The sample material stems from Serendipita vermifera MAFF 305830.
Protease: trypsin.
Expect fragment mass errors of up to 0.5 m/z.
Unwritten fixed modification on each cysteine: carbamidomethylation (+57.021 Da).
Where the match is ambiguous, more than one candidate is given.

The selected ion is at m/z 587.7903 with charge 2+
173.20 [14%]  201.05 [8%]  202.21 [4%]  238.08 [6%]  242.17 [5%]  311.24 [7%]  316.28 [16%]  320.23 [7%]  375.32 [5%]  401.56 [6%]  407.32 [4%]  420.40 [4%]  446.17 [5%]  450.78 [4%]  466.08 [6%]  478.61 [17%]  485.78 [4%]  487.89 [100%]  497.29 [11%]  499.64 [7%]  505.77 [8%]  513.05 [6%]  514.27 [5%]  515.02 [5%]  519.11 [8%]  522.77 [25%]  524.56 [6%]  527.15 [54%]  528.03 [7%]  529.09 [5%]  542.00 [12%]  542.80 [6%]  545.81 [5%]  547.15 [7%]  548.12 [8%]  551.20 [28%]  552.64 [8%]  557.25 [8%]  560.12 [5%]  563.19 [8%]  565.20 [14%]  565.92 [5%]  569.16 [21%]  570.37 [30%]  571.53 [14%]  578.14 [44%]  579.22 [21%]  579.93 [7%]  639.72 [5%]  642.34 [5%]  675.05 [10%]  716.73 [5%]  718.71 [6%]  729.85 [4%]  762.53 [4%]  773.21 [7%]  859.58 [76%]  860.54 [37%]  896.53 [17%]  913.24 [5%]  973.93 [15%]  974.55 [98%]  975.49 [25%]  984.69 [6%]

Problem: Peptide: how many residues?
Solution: It contains 11 residues.

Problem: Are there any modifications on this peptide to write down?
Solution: No, none to report.

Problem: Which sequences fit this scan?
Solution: TVDPSNDALSR
Chance of being right: 99%
Could also be: nothing close

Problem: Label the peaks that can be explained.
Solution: 173.20 a_2; 201.05 b_2; 316.28 b_3; 375.32 y_3; 446.17 y_4; 487.89 y_9++; 762.53 y_7; 859.58 y_8; 860.54 y_8 isotope; 896.53 b_9-NH3; 974.55 y_9; 975.49 y_9 isotope

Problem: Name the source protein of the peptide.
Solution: hydroxyacylglutathione hydrolase (M408DRAFT_15014, A0A0C3BKP3), residues 193 to 203.

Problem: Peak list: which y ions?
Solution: y3, y4, y7, y8 and y9.